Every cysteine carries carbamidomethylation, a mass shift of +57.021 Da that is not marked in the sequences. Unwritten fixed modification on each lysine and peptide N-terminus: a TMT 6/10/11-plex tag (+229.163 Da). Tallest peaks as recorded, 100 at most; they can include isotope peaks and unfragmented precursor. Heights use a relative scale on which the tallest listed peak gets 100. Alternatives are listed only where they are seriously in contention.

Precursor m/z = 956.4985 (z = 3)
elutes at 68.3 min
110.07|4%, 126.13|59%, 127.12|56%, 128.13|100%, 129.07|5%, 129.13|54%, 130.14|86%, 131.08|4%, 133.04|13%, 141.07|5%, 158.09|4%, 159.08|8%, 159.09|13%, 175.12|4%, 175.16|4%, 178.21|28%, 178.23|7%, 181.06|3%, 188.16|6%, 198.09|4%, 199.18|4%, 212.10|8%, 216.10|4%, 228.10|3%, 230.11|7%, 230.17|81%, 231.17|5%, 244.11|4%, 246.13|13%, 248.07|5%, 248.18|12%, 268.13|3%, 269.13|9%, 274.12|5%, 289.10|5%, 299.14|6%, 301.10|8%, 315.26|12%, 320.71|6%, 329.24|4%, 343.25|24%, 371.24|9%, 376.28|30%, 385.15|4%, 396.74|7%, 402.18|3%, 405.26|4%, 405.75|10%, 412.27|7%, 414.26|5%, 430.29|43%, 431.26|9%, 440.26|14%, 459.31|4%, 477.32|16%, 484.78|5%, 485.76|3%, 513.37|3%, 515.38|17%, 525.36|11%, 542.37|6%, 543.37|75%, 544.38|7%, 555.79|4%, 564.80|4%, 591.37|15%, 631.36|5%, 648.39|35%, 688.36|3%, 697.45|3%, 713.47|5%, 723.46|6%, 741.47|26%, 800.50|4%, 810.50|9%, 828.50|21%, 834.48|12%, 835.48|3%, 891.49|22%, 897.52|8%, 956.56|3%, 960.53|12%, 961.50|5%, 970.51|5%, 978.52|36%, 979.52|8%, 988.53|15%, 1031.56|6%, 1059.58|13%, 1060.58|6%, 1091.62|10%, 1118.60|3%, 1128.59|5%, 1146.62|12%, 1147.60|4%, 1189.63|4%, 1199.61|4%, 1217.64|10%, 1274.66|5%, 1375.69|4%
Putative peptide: ISLPTSCASAGTQCLISGWGNTK
Posterior probability: 99%
Runners-up: none found
Monoisotopic mass: 2866.4723 Da
Mass error: +0.5 ppm
Bond coverage: 19 of 22
Precursor neutral mass: 2866.474 Da
Termini: one end was not made by the enzyme
Annotated peaks:
126.13 reporter ion
127.12 reporter ion
128.13 reporter ion
129.07 internal-AG
129.13 reporter ion
130.14 reporter ion
131.08 internal-AS-CO
133.04 C(cam) immonium
141.07 internal-AS-H2O
159.08 internal-AS
159.09 W immonium
198.09 internal-NT-H2O
212.10 internal-TQ-H2O
216.10 internal-NT
230.11 internal-TQ
230.17 cleaved tag
231.17 cleaved tag isotope
244.11 internal-GW
246.13 internal-CL-CO
248.07 internal-SC
274.12 internal-CL
289.10 internal-QC
315.26 a1
343.25 b1
376.28 y1
402.18 internal-QCL
412.27 b2-H2O
430.29 b2
459.31 y2-H2O
477.32 y2
515.38 a3
525.36 b3-H2O
543.37 b3
544.38 b3 isotope
591.37 y3
631.36 y4-NH3
648.39 y4
723.46 b5-H2O
741.47 b5
810.50 b6-H2O
828.50 b6
834.48 y5
835.48 y5 isotope
891.49 y6
960.53 y7-H2O
961.50 y7-NH3
970.51 b7-H2O
978.52 y7
979.52 y7 isotope
988.53 b7
1059.58 b8
1060.58 b8 isotope
1091.62 y8
1128.59 b9-H2O
1146.62 b9
1217.64 b10
1274.66 b11
1375.69 b12

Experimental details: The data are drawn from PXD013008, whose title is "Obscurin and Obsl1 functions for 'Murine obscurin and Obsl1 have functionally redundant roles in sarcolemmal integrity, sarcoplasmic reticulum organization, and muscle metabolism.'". The sample material stems from Mus musculus. Digestion enzyme: trypsin. Spectra were recorded on LTQ Orbitrap Elite using HCD fragmentation.